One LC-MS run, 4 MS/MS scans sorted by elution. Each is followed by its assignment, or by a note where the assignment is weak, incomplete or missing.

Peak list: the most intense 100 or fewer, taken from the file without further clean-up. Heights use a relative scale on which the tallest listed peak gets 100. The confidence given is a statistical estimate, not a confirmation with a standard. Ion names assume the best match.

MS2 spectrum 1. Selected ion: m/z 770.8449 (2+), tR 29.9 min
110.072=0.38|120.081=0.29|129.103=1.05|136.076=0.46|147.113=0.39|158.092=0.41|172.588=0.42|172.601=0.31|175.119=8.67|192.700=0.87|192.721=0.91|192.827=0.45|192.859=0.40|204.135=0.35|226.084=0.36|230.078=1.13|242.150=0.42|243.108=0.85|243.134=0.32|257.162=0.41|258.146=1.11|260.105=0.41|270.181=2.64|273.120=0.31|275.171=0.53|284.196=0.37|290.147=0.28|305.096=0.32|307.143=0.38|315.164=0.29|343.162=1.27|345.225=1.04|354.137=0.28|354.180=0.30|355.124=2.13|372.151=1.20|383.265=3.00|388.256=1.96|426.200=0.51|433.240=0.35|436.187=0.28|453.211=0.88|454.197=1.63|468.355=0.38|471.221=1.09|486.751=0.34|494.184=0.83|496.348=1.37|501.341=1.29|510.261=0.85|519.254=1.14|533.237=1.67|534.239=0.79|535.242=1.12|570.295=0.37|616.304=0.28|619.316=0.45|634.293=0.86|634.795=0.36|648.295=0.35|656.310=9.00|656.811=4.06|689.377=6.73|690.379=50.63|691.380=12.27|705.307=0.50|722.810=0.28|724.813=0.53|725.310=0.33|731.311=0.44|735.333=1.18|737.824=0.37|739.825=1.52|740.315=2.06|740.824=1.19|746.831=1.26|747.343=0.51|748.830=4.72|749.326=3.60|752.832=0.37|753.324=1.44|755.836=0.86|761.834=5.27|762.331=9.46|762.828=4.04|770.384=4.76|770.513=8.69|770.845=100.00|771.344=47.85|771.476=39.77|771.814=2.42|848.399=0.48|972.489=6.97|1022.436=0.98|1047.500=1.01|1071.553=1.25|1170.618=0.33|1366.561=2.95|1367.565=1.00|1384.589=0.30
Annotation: 175.119 -> y1 | 290.147 -> y2 | 519.254 -> y4 | 648.295 -> y5 | 735.333 -> y6 | 848.399 -> y7 | 1047.500 -> y9 | 656.310 -> y11^2 | 230.078 -> b2 | 343.162 -> b3 | 494.184 -> b4 | 1022.436 -> b9 | 1366.561 -> b12 | 158.092 -> y1-NH3 | 273.120 -> y2-NH3 | 705.307 -> y12-NH3^2 | 315.164 -> a3 | 761.834 -> parent-H2O^2 | 762.331 -> parent-NH3^2 | 770.845 -> parent^2 | 656.811 -> y11^2 13C | 762.828 -> parent-NH3^2 13C | 771.344 -> parent^2 13C | 1367.565 -> b12 13C
Leading candidate: NDLEAQLSETQDR with a sodium ion in place of a proton (+21.982 Da) (unlocalised) (90%)

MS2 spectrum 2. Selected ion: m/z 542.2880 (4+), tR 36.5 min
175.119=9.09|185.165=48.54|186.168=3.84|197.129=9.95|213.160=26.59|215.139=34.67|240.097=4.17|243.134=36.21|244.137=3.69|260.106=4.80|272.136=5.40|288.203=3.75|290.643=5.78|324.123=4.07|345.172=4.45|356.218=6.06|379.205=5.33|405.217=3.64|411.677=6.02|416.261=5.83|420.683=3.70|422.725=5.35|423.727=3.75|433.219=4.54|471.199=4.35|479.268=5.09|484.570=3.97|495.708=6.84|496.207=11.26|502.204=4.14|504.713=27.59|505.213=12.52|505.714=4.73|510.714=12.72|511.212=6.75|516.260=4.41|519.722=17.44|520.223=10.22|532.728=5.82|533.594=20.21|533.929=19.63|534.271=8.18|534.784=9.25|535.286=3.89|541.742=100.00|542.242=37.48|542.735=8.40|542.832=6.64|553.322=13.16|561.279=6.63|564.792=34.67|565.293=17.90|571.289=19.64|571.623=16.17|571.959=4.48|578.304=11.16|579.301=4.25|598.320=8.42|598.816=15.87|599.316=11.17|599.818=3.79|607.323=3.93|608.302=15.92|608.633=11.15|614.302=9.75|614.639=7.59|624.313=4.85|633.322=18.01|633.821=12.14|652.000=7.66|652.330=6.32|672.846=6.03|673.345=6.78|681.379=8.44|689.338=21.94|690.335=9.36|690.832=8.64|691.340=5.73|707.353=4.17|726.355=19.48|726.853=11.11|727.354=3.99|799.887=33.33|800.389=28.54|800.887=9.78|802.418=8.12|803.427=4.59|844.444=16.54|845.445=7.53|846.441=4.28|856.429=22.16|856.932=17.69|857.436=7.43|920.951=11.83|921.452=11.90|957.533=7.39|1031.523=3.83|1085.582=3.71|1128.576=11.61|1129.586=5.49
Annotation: 175.119 -> y1 | 1031.523 -> y11 | 516.260 -> y11^2 | 1128.576 -> y12 | 564.792 -> y12^2 | 633.322 -> y13^2 | 726.355 -> y15^2 | 484.570 -> y15^3 | 799.887 -> y16^2 | 533.594 -> y16^3 | 856.429 -> y17^2 | 571.289 -> y17^3 | 920.951 -> y18^2 | 614.302 -> y18^3 | 652.000 -> y19^3 | 213.160 -> b2 | 624.313 -> y13-H2O^2 | 185.165 -> a2 | 356.218 -> int IEI | 471.199 -> int FADH | 186.168 -> a2 13C | 533.929 -> y16^3 13C | 565.293 -> y12^2 13C | 571.623 -> y17^3 13C | 571.959 -> y17^3 13C2 | 614.639 -> y18^3 13C | 633.821 -> y13^2 13C | 652.330 -> y19^3 13C | 726.853 -> y15^2 13C | 727.354 -> y15^2 13C2 | 800.389 -> y16^2 13C | 800.887 -> y16^2 13C2 | 856.932 -> y17^2 13C | 857.436 -> y17^2 13C2 | 921.452 -> y18^2 13C | 1129.586 -> y12 13C
Leading candidate: LVIEIFADHPGQSGGAAEK[Methyl]GR (75%); else LVIEIFADHPGQSGGAAE[Methyl]KGR (10%); else anything else (15%)
The fragments leave the site open.

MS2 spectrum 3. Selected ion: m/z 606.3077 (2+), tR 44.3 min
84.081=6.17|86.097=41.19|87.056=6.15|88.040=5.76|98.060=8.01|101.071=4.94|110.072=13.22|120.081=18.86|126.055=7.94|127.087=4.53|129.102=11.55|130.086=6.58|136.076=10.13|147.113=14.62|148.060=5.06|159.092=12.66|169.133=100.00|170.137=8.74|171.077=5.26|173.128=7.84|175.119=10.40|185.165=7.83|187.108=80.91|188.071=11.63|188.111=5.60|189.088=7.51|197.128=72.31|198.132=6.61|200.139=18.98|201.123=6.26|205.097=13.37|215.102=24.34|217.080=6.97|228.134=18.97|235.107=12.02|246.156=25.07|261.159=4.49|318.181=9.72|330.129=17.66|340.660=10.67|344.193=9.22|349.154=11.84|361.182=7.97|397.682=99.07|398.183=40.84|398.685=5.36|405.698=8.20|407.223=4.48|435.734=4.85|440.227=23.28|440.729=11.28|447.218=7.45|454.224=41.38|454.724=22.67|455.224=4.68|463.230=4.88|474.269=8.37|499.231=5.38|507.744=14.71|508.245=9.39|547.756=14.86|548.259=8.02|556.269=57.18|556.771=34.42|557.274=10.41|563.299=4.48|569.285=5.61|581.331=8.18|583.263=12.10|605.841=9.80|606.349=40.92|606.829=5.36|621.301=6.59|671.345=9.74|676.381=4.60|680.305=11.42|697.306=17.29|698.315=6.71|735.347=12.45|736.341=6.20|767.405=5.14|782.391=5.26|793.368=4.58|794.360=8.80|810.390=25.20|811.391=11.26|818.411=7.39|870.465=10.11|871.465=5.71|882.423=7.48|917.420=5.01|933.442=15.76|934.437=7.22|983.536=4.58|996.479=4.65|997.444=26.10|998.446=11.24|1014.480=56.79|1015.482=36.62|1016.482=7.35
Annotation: 205.097 -> y1 | 318.181 -> y2 | 569.285 -> y4 | 917.420 -> y8 | 1014.480 -> y9 | 507.744 -> y9^2 | 556.269 -> y10^2 | 197.128 -> b2 | 447.218 -> b9^2 | 499.231 -> y9-NH3^2 | 547.756 -> y10-NH3^2 | 169.133 -> a2 | 583.263 -> int PGGFSH | 86.097 -> immonium L/I | 87.056 -> immonium N | 110.072 -> immonium H | 120.081 -> immonium F | 159.092 -> immonium W | 170.137 -> a2 13C | 198.132 -> b2 13C | 508.245 -> y9^2 13C | 548.259 -> y10-NH3^2 13C | 556.771 -> y10^2 13C | 557.274 -> y10^2 13C2 | 1015.482 -> y9 13C | 1016.482 -> y9 13C2
Leading candidate: VPPGGFSHNLW at M+1 (99%)
PTMs: none
Calculated mass: 1209.5931 Da
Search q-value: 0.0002

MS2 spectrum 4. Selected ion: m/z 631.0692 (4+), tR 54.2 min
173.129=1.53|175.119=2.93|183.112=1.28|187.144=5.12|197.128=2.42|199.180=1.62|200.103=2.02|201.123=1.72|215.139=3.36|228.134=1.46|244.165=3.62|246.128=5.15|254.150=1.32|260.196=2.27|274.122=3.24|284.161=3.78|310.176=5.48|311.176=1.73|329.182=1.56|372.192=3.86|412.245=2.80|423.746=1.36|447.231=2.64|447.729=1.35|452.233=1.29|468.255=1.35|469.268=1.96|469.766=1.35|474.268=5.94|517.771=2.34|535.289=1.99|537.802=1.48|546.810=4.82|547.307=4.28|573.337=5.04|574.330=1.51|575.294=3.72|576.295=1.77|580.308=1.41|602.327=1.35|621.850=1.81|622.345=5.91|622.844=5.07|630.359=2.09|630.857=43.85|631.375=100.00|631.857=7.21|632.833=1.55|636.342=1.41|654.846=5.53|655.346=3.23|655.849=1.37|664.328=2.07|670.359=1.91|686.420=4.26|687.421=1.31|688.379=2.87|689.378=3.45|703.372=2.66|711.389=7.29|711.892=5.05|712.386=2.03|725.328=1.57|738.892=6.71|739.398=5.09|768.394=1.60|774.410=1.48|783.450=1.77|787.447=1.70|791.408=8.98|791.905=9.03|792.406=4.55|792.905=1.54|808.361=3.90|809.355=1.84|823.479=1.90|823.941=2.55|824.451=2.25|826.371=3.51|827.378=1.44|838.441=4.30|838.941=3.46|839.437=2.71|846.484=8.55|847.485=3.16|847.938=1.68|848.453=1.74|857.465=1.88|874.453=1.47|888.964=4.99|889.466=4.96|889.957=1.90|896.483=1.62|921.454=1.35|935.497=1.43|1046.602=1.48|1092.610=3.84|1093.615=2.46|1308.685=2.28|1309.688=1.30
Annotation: 310.176 -> y2 | 768.394 -> y6 | 896.483 -> y7 | 1092.610 -> y9 | 546.810 -> y9^2 | 1308.685 -> y11 | 654.846 -> y11^2 | 711.389 -> y12^2 | 791.408 -> y13^2 | 847.938 -> y14^2 | 725.328 -> b6 | 826.371 -> b7 | 636.342 -> y5-NH3 | 537.802 -> y9-H2O^2 | 602.327 -> y10-H2O^2 | 808.361 -> b7-H2O | 921.454 -> b8-H2O | 670.359 -> int PVKDMV | 547.307 -> y9^2 13C | 655.346 -> y11^2 13C | 655.849 -> y11^2 13C2 | 711.892 -> y12^2 13C | 791.905 -> y13^2 13C | 792.406 -> y13^2 13C2 | 792.905 -> y13^2 13C3 | 827.378 -> b7 13C | 1093.615 -> y9 13C | 1309.688 -> y11 13C
Leading candidate: NDKFYGTLC[Carbamidomethyl]ISEPVKDMVIYK at M+1 (99%)
PTMs: carbamidomethylation on C9
Calculated mass: 2519.2440 Da
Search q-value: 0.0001

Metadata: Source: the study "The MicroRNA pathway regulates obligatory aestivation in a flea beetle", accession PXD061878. The sample comes from Psylliodes chrysocephalus. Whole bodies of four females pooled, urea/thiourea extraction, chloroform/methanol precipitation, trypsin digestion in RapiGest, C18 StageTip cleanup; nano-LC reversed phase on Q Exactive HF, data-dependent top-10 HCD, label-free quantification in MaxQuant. Experimental condition: material: whole body, adult females (pool of 4). Protease used: trypsin. Fragmentation | HCD.